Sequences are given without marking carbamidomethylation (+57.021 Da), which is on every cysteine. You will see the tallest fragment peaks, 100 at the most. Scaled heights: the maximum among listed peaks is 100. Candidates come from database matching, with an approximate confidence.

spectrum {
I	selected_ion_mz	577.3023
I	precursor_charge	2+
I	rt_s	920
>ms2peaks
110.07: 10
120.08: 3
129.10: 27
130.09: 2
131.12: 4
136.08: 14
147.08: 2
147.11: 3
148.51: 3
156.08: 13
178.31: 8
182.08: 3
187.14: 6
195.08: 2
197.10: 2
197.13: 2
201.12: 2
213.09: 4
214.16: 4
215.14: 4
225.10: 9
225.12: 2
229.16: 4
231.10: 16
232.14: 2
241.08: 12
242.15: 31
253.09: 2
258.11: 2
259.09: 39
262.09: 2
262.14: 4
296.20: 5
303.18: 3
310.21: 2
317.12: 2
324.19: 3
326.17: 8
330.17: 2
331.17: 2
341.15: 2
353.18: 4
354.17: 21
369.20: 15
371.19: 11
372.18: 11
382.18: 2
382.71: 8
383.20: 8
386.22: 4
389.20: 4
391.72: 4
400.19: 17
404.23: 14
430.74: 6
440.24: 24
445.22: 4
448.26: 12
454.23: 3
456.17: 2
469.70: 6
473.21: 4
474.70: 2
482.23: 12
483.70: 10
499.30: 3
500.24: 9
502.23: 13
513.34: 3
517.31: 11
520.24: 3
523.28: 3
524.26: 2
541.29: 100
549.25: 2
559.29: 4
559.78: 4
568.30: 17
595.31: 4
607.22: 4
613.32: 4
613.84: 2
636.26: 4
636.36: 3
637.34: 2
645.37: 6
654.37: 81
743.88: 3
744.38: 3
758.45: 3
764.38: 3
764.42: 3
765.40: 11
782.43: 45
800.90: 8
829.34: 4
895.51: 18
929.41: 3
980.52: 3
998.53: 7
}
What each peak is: Imm-H at 110.07; y1 at 156.08; IT-CO internal at 187.14; IT-H2O internal at 197.13; LQ-CO internal at 214.16; IT internal at 215.14; a2 at 231.10; b2-H2O at 241.08; LQ internal at 242.15; b2 at 259.09; y5-H2O^2+ at 262.14; ELQ-H2O internal at 353.18; b3-H2O at 354.17; y3 at 369.20; ELQ internal at 371.19; b3 at 372.18; y7-H2O^2+ at 382.71; y7-NH3^2+ at 383.20; TAGR internal at 386.22; y7^2+ at 391.72; y4 at 440.24; y8^2+ at 448.26; b4-H2O at 482.23; b4 at 500.24; y5-H2O at 523.28; y5-NH3 at 524.26; y5 at 541.29; p-H2O^2+ at 568.30; b5-H2O at 595.31; b5 at 613.32; y6-H2O at 636.36; y6-NH3 at 637.34; y6 at 654.37; y7-H2O at 764.42; y7-NH3 at 765.40; y7 at 782.43; y8 at 895.51; b9-H2O at 980.52; b9 at 998.53
Candidates:
#1 EELQITAGRH	confident
Modified residues: none
Elemental formula: C48H80N16O17
Precursor mass error: +1.1 ppm
Cleavages seen: 7 of 9
Neutral mass: 1152.590 Da
Specificity: one end was not made by the enzyme
Order taken from the database: G8-R9

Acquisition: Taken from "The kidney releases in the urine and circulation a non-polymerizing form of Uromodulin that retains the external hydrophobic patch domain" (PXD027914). Sampled organism(s): Homo sapiens. Sample details: method: Orbitrap Fusion Lumos, chymotrypsin digest, EThcD. The digestion used chymotrypsin. Note that fragmentation was by HCD.